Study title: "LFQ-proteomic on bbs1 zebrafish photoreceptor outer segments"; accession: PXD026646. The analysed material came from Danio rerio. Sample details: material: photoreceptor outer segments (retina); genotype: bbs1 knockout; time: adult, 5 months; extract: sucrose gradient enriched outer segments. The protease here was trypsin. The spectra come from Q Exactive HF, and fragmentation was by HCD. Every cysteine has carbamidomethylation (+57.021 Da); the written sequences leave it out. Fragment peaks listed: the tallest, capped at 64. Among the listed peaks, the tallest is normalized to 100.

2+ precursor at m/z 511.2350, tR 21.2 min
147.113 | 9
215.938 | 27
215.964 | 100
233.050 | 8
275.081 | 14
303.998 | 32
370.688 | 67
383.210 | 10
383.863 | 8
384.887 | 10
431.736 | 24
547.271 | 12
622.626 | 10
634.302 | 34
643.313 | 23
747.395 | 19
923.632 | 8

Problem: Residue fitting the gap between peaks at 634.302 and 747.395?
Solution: The peaks are 113.093 apart, matching leucine or isoleucine (L/I) with residue mass 113.084.

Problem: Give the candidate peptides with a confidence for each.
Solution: NCLSAAEEK
Certainty: 0.99

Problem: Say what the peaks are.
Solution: 634.30 = y(6), 747.40 = y(7), 275.08 = b(2), 547.27 = y(5), 147.11 = y(1)